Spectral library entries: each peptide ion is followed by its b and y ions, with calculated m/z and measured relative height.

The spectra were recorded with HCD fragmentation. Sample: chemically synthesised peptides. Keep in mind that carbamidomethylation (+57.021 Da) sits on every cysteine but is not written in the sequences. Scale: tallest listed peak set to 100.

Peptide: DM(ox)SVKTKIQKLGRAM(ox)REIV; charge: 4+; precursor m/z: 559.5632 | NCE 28
658.394, int 100 "y17^3"
530.800, int 64 "y9^2"
596.361, int 42 "y15^3"
594.848, int 32 "y10^2"
658.877, int 30 "y11^2"
629.384, int 23 "y16^3"
263.070, int 21 "b2"
477.282, int 14 "y12^3"
553.663, int 14 "y14^3"
715.419, int 13 "y12^2"
118.086, int 11 "y1"
350.102, int 6 "b3"
829.990, int 6 "y14^2"
460.250, int 6 "b8^2"
806.408, int 4 "b7"
474.258, int 4 "y8^2"
519.980, int 3 "y13^3"
524.279, int 3 "b9^2"
644.868, int 3 "b11^2"
588.326, int 3 "b10^2"
439.587, int 3 "y11^3"
403.707, int 3 "b7^2"
501.289, int 3 "b13^3"

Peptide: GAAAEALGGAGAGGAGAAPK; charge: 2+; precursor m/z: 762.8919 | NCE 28
941.480, int 100 "y13"
756.400, int 37 "y10"
471.220, int 34 "b6"
244.166, int 32 "y2"
1054.564, int 31 "y14"
884.458, int 31 "y12"
584.304, int 24 "b7"
628.341, int 19 "y8"
1125.601, int 19 "y15"
400.183, int 17 "b5"
271.140, int 16 "b4"
200.103, int 15 "b3"
827.437, int 13 "y11"
315.203, int 11 "y3"
699.378, int 11 "y9"
698.347, int 10 "b9"
641.325, int 9 "b8"
1254.644, int 8 "y16"
769.384, int 7 "b10"
571.320, int 6 "y7"
443.261, int 5 "y5"
1281.618, int 3 "b18"
897.442, int 2 "b12"
826.405, int 2 "b11"
386.240, int 2 "y4"
527.786, int 2 "y14^2"
129.066, int 2 "b2"
1210.581, int 2 "b17"
147.113, int 2 "y1"
627.826, int 2 "y16^2"
1082.522, int 1 "b15"
954.464, int 1 "b13"
563.304, int 1 "y15^2"
663.344, int 1 "y17^2"
1325.681, int 1 "y17"
1011.485, int 1 "b14"

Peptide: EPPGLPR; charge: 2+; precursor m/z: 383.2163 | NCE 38
539.330, int 100 "y5"
442.277, int 49 "y4"
272.172, int 30 "y2"
175.119, int 14 "y1"
270.169, int 14 "y5^2"
385.256, int 7 "y3"
318.695, int 2 "y6^2"
227.103, int 2 "b2"

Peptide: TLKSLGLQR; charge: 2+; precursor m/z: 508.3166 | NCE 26
401.251, int 100 "y7^2"
673.399, int 88 "y6"
801.494, int 54 "y7"
473.283, int 26 "y4"
586.367, int 21 "y5"
215.139, int 15 "b2"
175.119, int 12 "y1"
457.793, int 10 "y8^2"
543.350, int 5 "b5"
343.234, int 5 "b3"
416.262, int 3 "y3"
841.514, int 2 "b8"

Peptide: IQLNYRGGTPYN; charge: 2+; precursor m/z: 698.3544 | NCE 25
1154.559, int 100 "y10"
1003.532, int 98 "b9"
242.150, int 86 "b2"
393.177, int 72 "y3"
1041.475, int 39 "y9"
632.328, int 17 "b11^2"
632.340, int 17 "b5"
355.234, int 15 "b3"
927.432, int 14 "y8"
641.812, int 11 "y11^2"
550.796, int 9 "b10^2"
788.441, int 9 "b6"
764.369, int 9 "y7"
902.484, int 7 "b8"
1263.648, int 5 "b11"
133.061, int 5 "y1"
494.225, int 4 "y4"
469.277, int 4 "b4"
502.270, int 4 "b9^2"
1282.617, int 4 "y11"
577.783, int 4 "y10^2"
845.463, int 2 "b7"
296.124, int 2 "y2"
608.267, int 2 "y6"

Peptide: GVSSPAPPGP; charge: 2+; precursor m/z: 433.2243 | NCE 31
116.071, int 100 "y1"
367.198, int 53 "y4"
173.092, int 34 "y2"
270.145, int 26 "y3"
499.251, int 19 "b6"
157.097, int 12 "b2"
596.304, int 7 "b7"
750.378, int 5 "b9"

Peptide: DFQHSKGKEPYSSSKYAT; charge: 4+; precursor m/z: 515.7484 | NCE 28
599.964, int 100 "y16^3"
743.347, int 63 "b6"
743.357, int 63 "y7"
656.325, int 60 "y6"
120.066, int 58 "y1"
569.293, int 49 "y5"
439.879, int 47 "b11^3"
439.882, int 47 "y12^3"
647.643, int 42 "b17^3"
659.315, int 39 "b11^2"
659.320, int 39 "y12^2"
557.278, int 33 "y15^3"
502.240, int 32 "y9^2"
529.257, int 30 "b9^2"
648.987, int 30 "y17^3"
468.890, int 27 "b12^3"
263.103, int 25 "b2"
511.591, int 15 "y14^3"
702.831, int 15 "b12^2"
577.783, int 15 "b10^2"
482.261, int 14 "y4"
191.103, int 13 "y2"
385.524, int 12 "b10^3"
372.177, int 12 "b6^2"
372.182, int 12 "y7^2"
623.964, int 12 "b16^3"
328.666, int 11 "y6^2"
569.609, int 10 "b15^3"
497.900, int 9 "b13^3"
789.863, int 8 "b14^2"
354.166, int 8 "y3"
464.735, int 7 "b8^2"
853.910, int 6 "b15^2"
766.883, int 6 "y14^2"
528.220, int 5 "b4"
746.347, int 4 "b13^2"
906.420, int 4 "y8"
723.367, int 4 "y13^2"
391.161, int 4 "b3"
1003.473, int 3 "y9"
285.150, int 3 "y5^2"

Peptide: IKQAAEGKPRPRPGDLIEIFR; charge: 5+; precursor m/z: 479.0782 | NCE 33
564.314, int 100 "y4"
322.187, int 99 "y2"
534.634, int 94 "b15^3"
435.271, int 84 "y3"
572.329, int 61 "b16^3"
175.119, int 41 "y1"
627.355, int 32 "y16^3"
242.186, int 31 "b2"
584.341, int 27 "y15^3"
651.034, int 20 "y17^3"
370.245, int 20 "b3"
674.713, int 19 "y18^3"
610.023, int 18 "b17^3"
717.399, int 17 "y19^3"
653.037, int 9 "b18^3"
801.447, int 9 "b15^2"
857.989, int 8 "b16^2"
790.482, int 7 "y6"
481.769, int 5 "y8^2"
522.635, int 5 "y13^3"
641.362, int 5 "b6"
677.398, int 4 "y5"
530.295, int 4 "y9^2"
161.597, int 3 "y2^2"
441.282, int 3 "b4"
218.139, int 3 "y3^2"

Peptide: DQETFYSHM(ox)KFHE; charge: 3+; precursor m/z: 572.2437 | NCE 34
244.093, int 100 "b2"
285.119, int 64 "y2"
547.740, int 52 "y8^2"
671.798, int 34 "y10^2"
621.274, int 33 "y9^2"
466.208, int 31 "y7^2"
148.060, int 27 "y1"
736.319, int 24 "y11^2"
422.692, int 17 "y6^2"
373.135, int 16 "b3"
432.188, int 15 "y3"
560.283, int 14 "y4"
707.318, int 11 "y5"
931.409, int 10 "y7"
844.377, int 7 "y6"
1094.472, int 5 "y8"
784.335, int 4 "b12^2"
354.163, int 2 "y5^2"

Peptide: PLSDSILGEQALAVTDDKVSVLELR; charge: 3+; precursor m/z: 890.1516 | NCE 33
1274.695, int 100 "y11"
211.144, int 99 "b2"
716.430, int 77 "y6"
413.203, int 71 "b4"
972.026, int 70 "y18^2"
1028.568, int 66 "y19^2"
1444.801, int 62 "y13"
288.203, int 61 "y2"
1373.763, int 57 "y12"
500.235, int 53 "b5"
815.499, int 53 "y7"
613.319, int 45 "b6"
298.176, int 44 "b3"
1229.655, int 36 "y23^2"
1173.647, int 34 "y10"
1111.563, int 31 "b11"
726.403, int 31 "b7"
175.119, int 30 "y1"
1058.620, int 29 "y9"
943.594, int 29 "y8"
530.330, int 29 "y4"
1557.885, int 24 "y14"
722.904, int 22 "y13^2"
417.246, int 21 "y3"
779.446, int 20 "y14^2"
878.994, int 20 "y16^2"
637.851, int 19 "y11^2"
687.385, int 18 "y12^2"
1628.922, int 16 "y15"
1128.626, int 13 "y21^2"
1085.110, int 12 "y20^2"
783.425, int 12 "b8"
814.965, int 11 "y15^2"
912.467, int 11 "b9"
629.398, int 11 "y5"
1040.526, int 9 "b10"
1186.139, int 8 "y22^2"
472.300, int 7 "y8^2"
529.814, int 7 "y9^2"
587.327, int 6 "y10^2"
1286.197, int 6 "y24^2"
1295.684, int 5 "b13"
1224.647, int 5 "b12"
1756.980, int 5 "y16"
1943.044, int 4 "y18"
315.203, int 2 "y5^2"